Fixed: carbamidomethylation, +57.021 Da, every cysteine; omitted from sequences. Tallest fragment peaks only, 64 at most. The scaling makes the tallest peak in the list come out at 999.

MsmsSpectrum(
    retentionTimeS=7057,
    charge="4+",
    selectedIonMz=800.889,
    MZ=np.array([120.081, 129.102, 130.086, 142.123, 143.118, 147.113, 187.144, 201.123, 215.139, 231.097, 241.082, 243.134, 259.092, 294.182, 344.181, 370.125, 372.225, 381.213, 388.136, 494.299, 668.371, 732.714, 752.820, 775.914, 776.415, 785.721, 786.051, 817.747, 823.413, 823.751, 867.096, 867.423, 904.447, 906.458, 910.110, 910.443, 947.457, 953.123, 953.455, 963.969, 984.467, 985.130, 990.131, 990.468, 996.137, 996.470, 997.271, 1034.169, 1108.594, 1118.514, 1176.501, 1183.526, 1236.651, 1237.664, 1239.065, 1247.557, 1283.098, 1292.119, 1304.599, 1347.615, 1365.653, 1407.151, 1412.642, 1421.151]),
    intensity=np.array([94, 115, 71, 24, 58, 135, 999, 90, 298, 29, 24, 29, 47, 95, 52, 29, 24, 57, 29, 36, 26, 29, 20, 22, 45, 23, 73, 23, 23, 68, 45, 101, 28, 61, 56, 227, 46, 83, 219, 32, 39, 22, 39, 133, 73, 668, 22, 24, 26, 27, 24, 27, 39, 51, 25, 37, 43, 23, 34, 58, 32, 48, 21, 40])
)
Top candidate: TLEEEMLCRIDMENTVQSLREELSFK - almost certain, 99%
PTMs: only the fixed ones
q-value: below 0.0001
Taxon: Trichoplusia ni
Observed mass: 3199.527 Da
What each peak is: [(147.11, "y1"), (294.18, "y2"), (381.21, "y3"), (494.30, "y4"), (1108.59, "y9"), (1236.65, "y10"), (668.37, "y11^2"), (775.91, "y13^2"), (785.72, "y19^3"), (823.41, "y20^3"), (867.10, "y21^3"), (910.11, "y22^3"), (953.12, "y23^3"), (996.14, "y24^3"), (215.14, "b2"), (344.18, "b3"), (129.10, "y1-18"), (130.09, "y1-17"), (752.82, "b12-17^2"), (187.14, "a2"), (201.12, "int(TV)"), (231.10, "int(EE-28)"), (241.08, "int(EE-18)"), (243.13, "int(LE)"), (259.09, "int(EE)"), (370.13, "int(EEE-18)"), (388.14, "int(EEE)"), (120.08, "immonium F"), (867.42, "y21^3 M+1"), (953.46, "y23^3 M+1"), (1237.66, "y10 M+1")]

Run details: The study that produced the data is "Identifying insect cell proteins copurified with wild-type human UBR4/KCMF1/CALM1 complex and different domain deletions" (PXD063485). The material is from Trichoplusia ni. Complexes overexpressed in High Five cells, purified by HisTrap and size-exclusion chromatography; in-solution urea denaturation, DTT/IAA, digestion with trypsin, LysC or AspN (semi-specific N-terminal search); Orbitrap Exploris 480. Sample details: strain: High Five cells; material: purified recombinant human UBR4/KCMF1/CALM1 complex with copurified insect proteins; extract: HisTrap affinity and size-exclusion purification. enzyme=trypsin. Run on Orbitrap Exploris 480, fragmented with HCD.